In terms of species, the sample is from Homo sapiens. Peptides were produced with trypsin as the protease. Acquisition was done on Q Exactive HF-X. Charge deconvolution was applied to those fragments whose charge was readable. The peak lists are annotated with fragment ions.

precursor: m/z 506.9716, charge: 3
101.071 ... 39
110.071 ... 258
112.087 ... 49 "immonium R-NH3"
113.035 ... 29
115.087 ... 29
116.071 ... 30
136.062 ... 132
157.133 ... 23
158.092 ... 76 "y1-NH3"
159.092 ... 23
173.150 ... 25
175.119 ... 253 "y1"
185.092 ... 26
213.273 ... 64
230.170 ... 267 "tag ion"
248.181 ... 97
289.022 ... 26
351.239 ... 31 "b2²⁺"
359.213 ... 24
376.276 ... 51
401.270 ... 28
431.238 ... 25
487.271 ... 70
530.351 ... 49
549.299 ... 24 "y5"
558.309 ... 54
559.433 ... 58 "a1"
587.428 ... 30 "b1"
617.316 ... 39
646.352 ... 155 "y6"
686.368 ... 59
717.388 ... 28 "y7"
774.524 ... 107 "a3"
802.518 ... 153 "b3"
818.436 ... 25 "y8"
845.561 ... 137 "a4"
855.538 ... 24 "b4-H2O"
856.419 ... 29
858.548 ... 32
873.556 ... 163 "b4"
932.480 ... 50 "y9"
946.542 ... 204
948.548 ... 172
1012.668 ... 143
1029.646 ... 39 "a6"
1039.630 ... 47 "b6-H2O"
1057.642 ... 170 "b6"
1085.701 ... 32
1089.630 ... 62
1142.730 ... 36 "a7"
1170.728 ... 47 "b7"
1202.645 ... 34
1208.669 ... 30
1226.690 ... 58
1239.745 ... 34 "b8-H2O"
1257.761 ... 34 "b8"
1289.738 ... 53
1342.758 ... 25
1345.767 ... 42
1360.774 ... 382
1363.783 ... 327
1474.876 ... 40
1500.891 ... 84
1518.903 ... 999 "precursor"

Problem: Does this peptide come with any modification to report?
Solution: Yes. Mods: a TMT 6/10/11-plex tag on the N-terminus and a TMT 6/10/11-plex tag on K1.

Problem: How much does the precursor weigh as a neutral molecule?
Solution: The calculation (m/z − 1.00728) × 3 returns 1517.893 Da.

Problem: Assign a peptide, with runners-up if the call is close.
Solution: [+229.1629]-K[+229.1629]NTAPSLSSR [confident]